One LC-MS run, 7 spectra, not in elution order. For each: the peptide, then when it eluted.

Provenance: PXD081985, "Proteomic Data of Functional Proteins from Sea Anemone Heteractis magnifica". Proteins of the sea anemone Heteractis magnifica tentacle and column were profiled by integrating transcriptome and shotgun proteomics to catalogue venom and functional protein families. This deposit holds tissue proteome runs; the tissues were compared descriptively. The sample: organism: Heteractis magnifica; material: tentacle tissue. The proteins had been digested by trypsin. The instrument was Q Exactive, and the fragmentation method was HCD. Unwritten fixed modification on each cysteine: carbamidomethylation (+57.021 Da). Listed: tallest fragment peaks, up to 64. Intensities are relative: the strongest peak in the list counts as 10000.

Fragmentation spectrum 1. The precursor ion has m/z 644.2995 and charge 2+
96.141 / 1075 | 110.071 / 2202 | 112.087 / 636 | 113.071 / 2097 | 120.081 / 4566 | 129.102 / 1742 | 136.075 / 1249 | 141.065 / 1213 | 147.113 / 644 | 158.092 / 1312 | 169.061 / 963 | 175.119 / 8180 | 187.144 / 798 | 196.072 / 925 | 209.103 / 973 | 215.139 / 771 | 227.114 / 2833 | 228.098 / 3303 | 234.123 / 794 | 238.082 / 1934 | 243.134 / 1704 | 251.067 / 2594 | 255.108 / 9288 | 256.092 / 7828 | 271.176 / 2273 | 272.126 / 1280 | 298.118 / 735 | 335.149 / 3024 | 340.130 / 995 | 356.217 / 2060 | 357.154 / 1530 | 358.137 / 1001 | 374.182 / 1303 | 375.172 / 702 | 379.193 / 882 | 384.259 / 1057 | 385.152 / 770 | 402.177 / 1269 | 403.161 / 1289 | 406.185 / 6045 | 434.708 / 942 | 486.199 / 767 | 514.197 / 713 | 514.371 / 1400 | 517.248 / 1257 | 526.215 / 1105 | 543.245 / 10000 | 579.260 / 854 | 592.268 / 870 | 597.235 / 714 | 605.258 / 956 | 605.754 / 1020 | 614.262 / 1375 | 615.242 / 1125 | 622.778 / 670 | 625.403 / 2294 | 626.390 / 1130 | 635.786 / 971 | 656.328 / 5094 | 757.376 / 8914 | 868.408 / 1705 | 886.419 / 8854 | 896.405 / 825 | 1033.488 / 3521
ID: [Delta:H(2)C(2)]-NNFETLHACR - good, 85%
Peak identities: 175.119: y1, 335.149: y2, 406.185: y3, 543.245: y4, 656.328: y5, 757.376: y6, 379.193: y6^2, 886.419: y7, 1033.488: y8, 517.248: y8^2, 141.065: b1, 255.108: b2, 402.177: b3, 158.092: y1-NH3, 526.215: y4-NH3, 868.408: y7-H2O, 434.708: y7-H2O^2, 238.082: b2-NH3, 385.152: b3-NH3, 514.197: b4-NH3, 614.262: b5-H2O, 615.242: b5-NH3, 113.071: a1, 227.114: a2, 374.182: a3, 635.786: precursor-NH3^2, 187.144: internal TL-CO, 209.103: internal HA, 215.139: internal TL, 110.071: immonium H, 112.087: immonium R-NH3, 120.081: immonium F
Eluted at 15.8 min

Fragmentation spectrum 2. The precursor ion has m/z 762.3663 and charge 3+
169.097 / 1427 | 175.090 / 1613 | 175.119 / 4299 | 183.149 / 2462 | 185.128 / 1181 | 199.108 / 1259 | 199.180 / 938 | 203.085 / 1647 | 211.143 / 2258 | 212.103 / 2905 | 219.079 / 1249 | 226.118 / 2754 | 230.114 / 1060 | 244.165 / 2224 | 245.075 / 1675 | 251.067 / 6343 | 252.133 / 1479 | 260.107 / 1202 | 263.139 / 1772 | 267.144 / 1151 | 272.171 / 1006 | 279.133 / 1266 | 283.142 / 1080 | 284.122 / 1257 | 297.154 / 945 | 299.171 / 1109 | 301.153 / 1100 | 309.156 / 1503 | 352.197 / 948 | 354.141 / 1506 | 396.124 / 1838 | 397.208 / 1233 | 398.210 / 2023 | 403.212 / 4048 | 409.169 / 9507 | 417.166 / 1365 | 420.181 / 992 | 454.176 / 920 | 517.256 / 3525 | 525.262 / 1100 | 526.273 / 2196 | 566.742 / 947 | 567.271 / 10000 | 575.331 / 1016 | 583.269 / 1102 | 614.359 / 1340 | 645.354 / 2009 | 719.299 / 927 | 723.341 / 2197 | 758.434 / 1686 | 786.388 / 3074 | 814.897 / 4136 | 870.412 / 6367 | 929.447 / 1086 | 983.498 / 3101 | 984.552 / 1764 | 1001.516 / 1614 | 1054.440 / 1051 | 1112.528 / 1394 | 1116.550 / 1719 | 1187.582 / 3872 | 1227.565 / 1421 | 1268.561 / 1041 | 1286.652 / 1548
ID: MAGPATQGPGMVADNELKNPMR - firm, 99%
Peak identities: 175.119: y1, 403.212: y3, 517.256: y4, 645.354: y5, 758.434: y6, 1001.516: y8, 1116.550: y9, 1187.582: y10, 1286.652: y11, 786.388: y14^2, 814.897: y15^2, 929.447: y17^2, 203.085: b2, 260.107: b3, 870.412: y16-NH3^2, 175.090: a2, 212.103: internal GPG, 226.118: internal AGP, 283.142: internal QGP, 297.154: internal AGPA, 301.153: internal ATQ
Eluted at 33.1 min

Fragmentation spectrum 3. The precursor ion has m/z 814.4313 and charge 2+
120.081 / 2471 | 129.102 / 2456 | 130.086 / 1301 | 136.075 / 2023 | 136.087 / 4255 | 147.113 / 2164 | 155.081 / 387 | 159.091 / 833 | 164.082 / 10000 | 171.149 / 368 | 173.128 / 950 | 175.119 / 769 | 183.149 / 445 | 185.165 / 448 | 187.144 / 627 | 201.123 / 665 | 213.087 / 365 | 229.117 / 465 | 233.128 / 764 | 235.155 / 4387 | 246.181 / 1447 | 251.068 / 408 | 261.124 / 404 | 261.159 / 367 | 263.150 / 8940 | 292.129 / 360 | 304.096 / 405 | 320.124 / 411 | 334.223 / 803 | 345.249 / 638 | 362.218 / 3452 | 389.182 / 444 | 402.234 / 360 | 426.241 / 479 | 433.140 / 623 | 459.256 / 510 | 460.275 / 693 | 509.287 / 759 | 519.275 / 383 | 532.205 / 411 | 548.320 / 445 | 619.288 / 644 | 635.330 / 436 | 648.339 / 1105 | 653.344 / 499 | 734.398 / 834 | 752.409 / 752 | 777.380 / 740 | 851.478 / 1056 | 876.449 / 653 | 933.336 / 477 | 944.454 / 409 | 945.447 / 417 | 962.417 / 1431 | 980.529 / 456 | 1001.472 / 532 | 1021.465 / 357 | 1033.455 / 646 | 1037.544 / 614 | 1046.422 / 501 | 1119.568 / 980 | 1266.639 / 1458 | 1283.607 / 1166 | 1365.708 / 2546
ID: [Delta:H(2)C(2)]-HVVFGSVVEGMDVVK - good, 85%
Peak identities: 147.113: y1, 246.181: y2, 345.249: y3, 460.275: y4, 648.339: y6, 777.380: y7, 876.449: y8, 1119.568: y11, 1266.639: y12, 1365.708: y13, 164.082: b1, 263.150: b2, 362.218: b3, 509.287: b4, 653.344: b6, 752.409: b7, 851.478: b8, 426.241: b8^2, 1037.544: b10, 519.275: b10^2, 1283.607: b12, 129.102: y1-H2O, 130.086: y1-NH3, 635.330: b6-H2O, 734.398: b7-H2O, 136.087: a1, 235.155: a2, 334.223: a3, 201.123: internal VE-CO, 229.117: internal VE, 292.129: internal FGS, 304.096: internal GMD, 433.140: internal EGMD, 120.081: immonium F
Eluted at 52.8 min

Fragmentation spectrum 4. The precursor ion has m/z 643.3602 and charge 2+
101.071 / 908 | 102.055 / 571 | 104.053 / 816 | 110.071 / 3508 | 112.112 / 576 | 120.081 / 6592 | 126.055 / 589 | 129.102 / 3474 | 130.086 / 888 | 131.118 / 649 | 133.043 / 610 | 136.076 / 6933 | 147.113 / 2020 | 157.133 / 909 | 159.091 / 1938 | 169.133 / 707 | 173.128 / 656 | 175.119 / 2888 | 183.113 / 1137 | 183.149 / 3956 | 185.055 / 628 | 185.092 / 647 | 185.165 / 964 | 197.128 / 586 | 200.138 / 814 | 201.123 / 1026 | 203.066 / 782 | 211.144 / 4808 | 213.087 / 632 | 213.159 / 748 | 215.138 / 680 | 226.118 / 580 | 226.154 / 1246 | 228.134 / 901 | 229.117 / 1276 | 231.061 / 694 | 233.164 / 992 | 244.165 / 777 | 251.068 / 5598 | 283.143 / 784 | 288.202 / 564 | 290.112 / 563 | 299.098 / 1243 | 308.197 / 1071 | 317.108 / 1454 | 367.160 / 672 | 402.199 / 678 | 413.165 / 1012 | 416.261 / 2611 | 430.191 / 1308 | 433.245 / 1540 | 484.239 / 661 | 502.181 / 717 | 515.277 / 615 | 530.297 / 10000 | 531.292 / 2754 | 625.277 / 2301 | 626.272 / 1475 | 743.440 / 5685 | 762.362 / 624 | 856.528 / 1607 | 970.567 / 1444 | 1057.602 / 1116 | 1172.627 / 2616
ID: IN[Deamidated]SNLVLDQLR - firm, 99%
Peak identities: 175.119: y1, 288.202: y2, 416.261: y3, 531.292: y4, 743.440: y6, 856.528: y7, 970.567: y8, 1057.602: y9, 1172.627: y10, 229.117: b2, 430.191: b4, 413.165: b4-NH3, 201.123: a2, 402.199: a4, 299.098: internal N[Deamidated]SN-H2O, 317.108: internal N[Deamidated]SN, 101.071: immonium Q
Eluted at 47.3 min

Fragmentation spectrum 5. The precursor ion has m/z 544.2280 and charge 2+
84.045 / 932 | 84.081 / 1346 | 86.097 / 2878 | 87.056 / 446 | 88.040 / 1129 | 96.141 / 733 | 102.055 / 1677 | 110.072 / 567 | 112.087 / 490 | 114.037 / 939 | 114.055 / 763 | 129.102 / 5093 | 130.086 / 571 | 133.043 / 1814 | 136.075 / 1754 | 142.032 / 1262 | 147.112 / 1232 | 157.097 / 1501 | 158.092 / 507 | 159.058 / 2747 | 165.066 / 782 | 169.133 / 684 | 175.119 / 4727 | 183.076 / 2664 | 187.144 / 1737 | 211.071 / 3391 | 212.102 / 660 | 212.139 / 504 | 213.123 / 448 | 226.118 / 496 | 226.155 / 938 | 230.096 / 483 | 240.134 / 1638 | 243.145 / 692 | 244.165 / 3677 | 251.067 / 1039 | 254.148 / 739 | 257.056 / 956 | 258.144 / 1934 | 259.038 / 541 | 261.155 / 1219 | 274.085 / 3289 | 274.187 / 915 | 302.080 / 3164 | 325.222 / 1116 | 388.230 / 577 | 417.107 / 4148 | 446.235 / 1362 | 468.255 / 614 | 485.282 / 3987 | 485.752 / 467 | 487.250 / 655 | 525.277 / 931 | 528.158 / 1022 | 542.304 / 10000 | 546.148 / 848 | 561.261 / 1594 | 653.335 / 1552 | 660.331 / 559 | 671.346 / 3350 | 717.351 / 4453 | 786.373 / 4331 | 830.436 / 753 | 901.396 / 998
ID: [Delta:H(2)C(2)]-CDDEGPNVR - good, 90%
Peak identities: 175.119: y1, 274.187: y2, 388.230: y3, 485.282: y4, 243.145: y4^2, 542.304: y5, 671.346: y6, 786.373: y7, 901.396: y8, 302.080: b2, 417.107: b3, 546.148: b4, 158.092: y1-NH3, 468.255: y4-NH3, 525.277: y5-NH3, 653.335: y6-H2O, 159.058: a1, 274.085: a2, 212.102: internal PN, 84.045: immonium E-H2O, 87.056: immonium N, 88.040: immonium D, 102.055: immonium E, 112.087: immonium R-NH3, 133.043: immonium C(cam)
Eluted at 9.4 min

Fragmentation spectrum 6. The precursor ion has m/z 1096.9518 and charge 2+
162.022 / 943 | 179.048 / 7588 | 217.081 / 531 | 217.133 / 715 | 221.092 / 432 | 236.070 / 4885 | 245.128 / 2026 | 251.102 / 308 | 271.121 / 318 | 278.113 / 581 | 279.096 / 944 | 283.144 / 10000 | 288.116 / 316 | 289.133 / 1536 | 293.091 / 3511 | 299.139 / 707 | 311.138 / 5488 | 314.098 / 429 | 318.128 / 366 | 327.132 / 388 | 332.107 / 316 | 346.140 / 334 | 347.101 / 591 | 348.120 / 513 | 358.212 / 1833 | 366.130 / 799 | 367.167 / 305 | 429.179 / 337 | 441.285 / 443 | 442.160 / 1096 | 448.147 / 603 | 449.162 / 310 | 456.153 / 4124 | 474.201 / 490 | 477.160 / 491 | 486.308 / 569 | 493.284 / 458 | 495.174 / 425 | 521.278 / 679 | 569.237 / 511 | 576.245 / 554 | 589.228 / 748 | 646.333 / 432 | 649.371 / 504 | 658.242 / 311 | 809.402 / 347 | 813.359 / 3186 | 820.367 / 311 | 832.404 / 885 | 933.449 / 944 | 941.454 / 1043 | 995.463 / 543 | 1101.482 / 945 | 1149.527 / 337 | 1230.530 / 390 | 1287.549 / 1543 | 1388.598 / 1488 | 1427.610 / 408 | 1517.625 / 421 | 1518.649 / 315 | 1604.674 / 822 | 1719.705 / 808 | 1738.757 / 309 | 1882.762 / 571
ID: FYYDSETGECKPFIYGGC - firm, 99%
Peak identities: 179.048: y1, 236.070: y2, 293.091: y3, 456.153: y4, 569.237: y5, 813.359: y7, 941.454: y8, 1101.482: y9, 1230.530: y10, 1287.549: y11, 1388.598: y12, 1517.625: y13, 1604.674: y14, 1719.705: y15, 1882.762: y16, 311.138: b2, 474.201: b3, 589.228: b4, 283.144: a2, 217.081: internal SE, 217.133: internal PF-CO, 221.092: internal YG, 245.128: internal PF, 251.102: internal YD-CO, 278.113: internal YGG, 279.096: internal YD, 288.116: internal ETG, 289.133: internal CK, 299.139: internal YY-CO, 314.098: internal DSE-H2O, 318.128: internal SET, 327.132: internal YY, 332.107: internal DSE, 347.101: internal GEC, 348.120: internal YDS-H2O, 358.212: internal PFI, 366.130: internal YDS, 442.160: internal YYD, 448.147: internal TGEC, 486.308: internal KPFI, 495.174: internal YDSE, 521.278: internal PFIY
Eluted at 45.4 min

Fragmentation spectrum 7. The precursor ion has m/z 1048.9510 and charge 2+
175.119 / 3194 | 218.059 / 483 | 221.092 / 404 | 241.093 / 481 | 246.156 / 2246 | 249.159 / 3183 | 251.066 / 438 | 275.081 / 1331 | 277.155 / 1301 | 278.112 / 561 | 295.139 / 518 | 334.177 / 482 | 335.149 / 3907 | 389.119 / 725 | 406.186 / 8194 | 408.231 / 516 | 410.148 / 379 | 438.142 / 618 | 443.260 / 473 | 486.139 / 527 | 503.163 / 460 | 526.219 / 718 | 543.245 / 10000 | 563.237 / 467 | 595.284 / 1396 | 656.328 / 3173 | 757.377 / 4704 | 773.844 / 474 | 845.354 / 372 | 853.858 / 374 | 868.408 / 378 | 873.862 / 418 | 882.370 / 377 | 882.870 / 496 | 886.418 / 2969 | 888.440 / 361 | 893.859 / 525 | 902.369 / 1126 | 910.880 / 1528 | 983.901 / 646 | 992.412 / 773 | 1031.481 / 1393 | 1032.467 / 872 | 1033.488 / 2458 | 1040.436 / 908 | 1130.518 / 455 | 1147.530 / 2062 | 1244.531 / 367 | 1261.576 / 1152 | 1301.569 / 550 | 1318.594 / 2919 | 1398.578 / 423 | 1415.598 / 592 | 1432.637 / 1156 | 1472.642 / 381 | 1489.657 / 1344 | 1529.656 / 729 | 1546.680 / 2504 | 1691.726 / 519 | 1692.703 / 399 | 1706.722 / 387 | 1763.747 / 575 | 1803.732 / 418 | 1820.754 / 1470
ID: IYGGCGGNGNNFETLHACR - firm, 99%
Peak identities: 175.119: y1, 335.149: y2, 406.186: y3, 543.245: y4, 656.328: y5, 757.377: y6, 886.418: y7, 1033.488: y8, 1147.530: y9, 1261.576: y10, 1318.594: y11, 1432.637: y12, 1489.657: y13, 1546.680: y14, 773.844: y14^2, 1706.722: y15, 853.858: y15^2, 1763.747: y16, 882.370: y16^2, 1820.754: y17, 910.880: y17^2, 992.412: y18^2, 277.155: b2, 334.177: b3, 1691.726: b16, 526.219: y4-NH3, 868.408: y7-H2O, 1301.569: y11-NH3, 1472.642: y13-NH3, 1529.656: y14-NH3, 845.354: y15-NH3^2, 873.862: y16-NH3^2, 1803.732: y17-NH3, 902.369: y17-NH3^2, 983.901: y18-NH3^2, 249.159: a2, 1040.436: precursor-NH3^2, 218.059: internal GC, 221.092: internal YG, 275.081: internal GGC, 278.112: internal YGG, 438.142: internal YGGC, 882.870: y16^2 iso1
Eluted at 17.3 min